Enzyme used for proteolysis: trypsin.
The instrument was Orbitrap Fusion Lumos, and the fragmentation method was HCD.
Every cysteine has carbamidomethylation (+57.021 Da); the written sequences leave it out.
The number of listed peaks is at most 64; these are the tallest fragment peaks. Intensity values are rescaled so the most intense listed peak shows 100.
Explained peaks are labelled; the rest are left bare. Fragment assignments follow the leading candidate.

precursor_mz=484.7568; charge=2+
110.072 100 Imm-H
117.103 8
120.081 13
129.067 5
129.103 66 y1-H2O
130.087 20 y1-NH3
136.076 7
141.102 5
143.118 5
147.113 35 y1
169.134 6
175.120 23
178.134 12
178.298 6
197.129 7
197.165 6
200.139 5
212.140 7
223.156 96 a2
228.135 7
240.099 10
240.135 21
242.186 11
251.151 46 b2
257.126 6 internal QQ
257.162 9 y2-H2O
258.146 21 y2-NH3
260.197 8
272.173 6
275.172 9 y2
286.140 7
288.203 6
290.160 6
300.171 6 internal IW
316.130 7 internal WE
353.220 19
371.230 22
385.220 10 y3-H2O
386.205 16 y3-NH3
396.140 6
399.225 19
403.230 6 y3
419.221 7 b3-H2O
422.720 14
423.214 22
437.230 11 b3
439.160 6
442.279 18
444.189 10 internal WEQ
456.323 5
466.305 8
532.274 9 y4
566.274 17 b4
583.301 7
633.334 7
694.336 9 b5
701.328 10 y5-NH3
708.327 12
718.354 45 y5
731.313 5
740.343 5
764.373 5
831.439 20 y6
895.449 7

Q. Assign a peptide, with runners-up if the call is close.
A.
1. HIWEQQK - fairly high

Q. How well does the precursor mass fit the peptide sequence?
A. Against the calculated m/z of 484.7511, the error is +11.8 ppm.

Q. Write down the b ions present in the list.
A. b2, b3, b4 and b5.

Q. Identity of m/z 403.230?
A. For m/z 403.230, the assignment is y3: the last 3 residues (QQK), charge 1+.